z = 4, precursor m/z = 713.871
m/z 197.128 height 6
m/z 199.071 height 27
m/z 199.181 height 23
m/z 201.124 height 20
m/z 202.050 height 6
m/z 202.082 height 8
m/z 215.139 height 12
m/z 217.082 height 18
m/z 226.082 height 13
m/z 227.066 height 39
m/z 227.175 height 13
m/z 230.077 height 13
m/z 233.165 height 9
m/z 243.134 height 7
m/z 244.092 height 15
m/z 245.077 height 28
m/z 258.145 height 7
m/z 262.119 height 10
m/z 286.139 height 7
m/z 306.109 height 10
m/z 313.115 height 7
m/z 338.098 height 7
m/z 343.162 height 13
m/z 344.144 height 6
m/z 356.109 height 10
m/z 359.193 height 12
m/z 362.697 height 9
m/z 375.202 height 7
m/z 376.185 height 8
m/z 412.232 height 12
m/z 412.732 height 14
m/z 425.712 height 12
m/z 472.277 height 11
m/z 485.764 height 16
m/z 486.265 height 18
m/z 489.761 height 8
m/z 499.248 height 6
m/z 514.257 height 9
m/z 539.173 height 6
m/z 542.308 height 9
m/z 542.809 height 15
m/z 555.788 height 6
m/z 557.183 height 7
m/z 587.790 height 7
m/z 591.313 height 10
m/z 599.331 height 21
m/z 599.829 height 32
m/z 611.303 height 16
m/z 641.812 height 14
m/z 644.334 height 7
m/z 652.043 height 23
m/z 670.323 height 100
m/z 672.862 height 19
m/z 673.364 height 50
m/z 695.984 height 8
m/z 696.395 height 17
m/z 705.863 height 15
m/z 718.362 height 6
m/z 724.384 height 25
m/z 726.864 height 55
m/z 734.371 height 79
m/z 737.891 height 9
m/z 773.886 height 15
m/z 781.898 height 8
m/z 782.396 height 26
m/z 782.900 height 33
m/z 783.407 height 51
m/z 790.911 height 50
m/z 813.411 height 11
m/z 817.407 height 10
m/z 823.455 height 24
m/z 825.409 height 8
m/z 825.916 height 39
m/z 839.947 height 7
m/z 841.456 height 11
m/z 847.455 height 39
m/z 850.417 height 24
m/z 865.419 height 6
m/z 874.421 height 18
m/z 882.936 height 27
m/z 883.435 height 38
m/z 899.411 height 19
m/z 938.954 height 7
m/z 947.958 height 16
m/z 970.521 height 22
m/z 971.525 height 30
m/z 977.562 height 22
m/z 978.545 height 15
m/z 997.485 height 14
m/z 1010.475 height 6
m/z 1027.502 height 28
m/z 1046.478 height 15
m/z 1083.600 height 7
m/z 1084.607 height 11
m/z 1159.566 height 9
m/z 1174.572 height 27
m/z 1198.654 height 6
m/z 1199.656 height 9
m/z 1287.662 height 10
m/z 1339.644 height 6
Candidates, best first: no confident match
Observed mass: 2851.455 Da

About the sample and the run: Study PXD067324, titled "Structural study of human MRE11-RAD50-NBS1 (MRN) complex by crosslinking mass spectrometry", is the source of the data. The sample derives from Homo sapiens. Experimental condition: material: purified recombinant MRN complex with ATM and DNA; strain: Expi293F (expression host); treatment: BS3 crosslinking with 80 bp dsDNA, ATP and ATM; extract: in-gel trypsin digest. Protease for the digest: trypsin. The measurements were made on Orbitrap Exploris 480. Peaks come from MaxQuant's processed lists, in which most multiply charged fragments are given as 1+.